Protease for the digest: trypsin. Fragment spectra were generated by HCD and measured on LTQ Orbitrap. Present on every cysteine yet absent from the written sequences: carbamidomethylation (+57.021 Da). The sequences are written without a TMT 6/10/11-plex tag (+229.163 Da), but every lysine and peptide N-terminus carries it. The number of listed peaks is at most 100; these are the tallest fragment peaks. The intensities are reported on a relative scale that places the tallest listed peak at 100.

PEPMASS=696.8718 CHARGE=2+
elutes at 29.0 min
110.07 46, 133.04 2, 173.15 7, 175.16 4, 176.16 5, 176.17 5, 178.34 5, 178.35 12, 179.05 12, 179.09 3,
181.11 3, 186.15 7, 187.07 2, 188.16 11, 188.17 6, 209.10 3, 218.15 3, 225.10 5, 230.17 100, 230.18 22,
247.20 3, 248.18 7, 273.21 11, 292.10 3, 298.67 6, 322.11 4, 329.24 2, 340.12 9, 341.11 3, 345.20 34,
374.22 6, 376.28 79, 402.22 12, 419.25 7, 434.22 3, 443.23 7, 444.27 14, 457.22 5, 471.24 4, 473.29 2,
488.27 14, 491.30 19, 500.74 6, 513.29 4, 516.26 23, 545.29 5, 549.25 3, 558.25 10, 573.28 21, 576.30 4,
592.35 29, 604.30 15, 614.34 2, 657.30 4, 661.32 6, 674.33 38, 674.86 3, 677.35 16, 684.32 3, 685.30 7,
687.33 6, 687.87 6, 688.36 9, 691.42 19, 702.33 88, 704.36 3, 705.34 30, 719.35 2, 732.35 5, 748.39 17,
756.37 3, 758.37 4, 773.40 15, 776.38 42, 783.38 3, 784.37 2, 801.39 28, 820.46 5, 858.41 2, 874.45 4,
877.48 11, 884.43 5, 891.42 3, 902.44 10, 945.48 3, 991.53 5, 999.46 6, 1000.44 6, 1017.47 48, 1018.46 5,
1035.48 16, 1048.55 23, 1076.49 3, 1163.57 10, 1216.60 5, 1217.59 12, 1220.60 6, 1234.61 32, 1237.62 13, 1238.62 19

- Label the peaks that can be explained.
  187.07 [internal GE] | 230.17 [whole tag] | 345.20 [b1] | 374.22 [a2] | 376.28 [y1] | 402.22 [b2] | 473.29 [y2-H2O] | 488.27 [a3] | 491.30 [y2] | 516.26 [b3] | 545.29 [a4] | 573.28 [b4] | 592.35 [y3] | 674.33 [a5] | 684.32 [b5-H2O] | 685.30 [b5-NH3] | 687.87 [prec-H2O++] | 688.36 [prec-NH3++] | 691.42 [y4] | 702.33 [b5] | 773.40 [a6] | 783.38 [b6-H2O] | 784.37 [b6-NH3] | 801.39 [b6] | 820.46 [y5] | 874.45 [a7] | 877.48 [y6] | 884.43 [b7-H2O] | 902.44 [b7] | 991.53 [y7] | 999.46 [b8-H2O] | 1000.44 [b8-NH3] | 1017.47 [b8] | 1048.55 [y8]

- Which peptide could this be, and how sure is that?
  DGNGEVTDK
Assignment confidence: confident, 99%

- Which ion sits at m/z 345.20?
  m/z 345.20: b1, the first residue (D), charge 1+.

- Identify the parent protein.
  Desmoglein-2 (DSG2, Q14126, Homo sapiens), residues 243 to 251.